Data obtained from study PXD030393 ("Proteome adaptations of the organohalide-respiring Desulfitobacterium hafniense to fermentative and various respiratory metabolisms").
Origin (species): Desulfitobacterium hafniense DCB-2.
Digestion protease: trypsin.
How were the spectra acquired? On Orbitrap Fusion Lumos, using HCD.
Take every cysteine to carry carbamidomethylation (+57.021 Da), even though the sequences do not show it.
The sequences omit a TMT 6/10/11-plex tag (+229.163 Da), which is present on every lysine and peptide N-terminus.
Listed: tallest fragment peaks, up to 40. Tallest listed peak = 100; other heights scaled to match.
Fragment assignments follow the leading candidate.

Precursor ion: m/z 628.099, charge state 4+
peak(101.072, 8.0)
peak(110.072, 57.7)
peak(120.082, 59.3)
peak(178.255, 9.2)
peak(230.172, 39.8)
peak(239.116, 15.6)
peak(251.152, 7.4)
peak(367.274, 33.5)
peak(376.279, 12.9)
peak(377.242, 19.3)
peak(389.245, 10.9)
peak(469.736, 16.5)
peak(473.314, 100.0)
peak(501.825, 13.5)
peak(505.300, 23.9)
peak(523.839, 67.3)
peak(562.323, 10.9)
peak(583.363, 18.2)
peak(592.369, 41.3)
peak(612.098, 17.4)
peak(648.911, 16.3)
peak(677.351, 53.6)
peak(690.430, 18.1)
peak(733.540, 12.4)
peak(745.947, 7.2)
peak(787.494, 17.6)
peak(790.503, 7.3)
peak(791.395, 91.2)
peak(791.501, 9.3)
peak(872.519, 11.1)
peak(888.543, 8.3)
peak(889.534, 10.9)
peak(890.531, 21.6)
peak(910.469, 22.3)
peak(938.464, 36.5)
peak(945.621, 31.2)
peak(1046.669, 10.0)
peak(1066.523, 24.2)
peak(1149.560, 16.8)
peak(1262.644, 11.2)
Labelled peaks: 376.279 (y1 +K), 733.540 (y2 +K), 367.274 (y2²⁺), 945.621 (y4 +PD), 473.314 (y4²⁺), 1046.669 (y5 +T), 523.839 (y5²⁺), 592.369 (y6²⁺ +H), 648.911 (y7²⁺ +L), 377.242 (b1 +F), 505.300 (b2 +Q), 562.323 (b3 +G), 677.351 (b4 +D), 791.395 (b5 +N), 938.464 (b6 +F), 1066.523 (b7 +Q), 583.363 (y6-H2O²⁺), 1149.560 (b8-CH4SO), 1262.644 (b9-CH4SO), 910.469 (a6), 612.098 (p-CH4SO⁴⁺), 239.116 (int HT), 251.152 (int LH), 101.072 (imm. Q), 110.072 (imm. H), 120.082 (imm. F), 230.172 (whole tag)
Leading candidate: FQGDNFQM(ox)LHTPDKK
Confidence: 99%
Other contenders: none close
Mods: oxidation on M8
Molecular formula: C104[13C]12H180N25[15N]3O31S
Monoisotopic mass: 2508.3404 Da
Backbone bonds with an ion: 13 of 14
Protein match: Molybdopterin oxidoreductase (Dhaf_2648, B8FW62)
Position in protein: 581-595
Species: Desulfitobacterium hafniense
Measured neutral mass: 2508.367 Da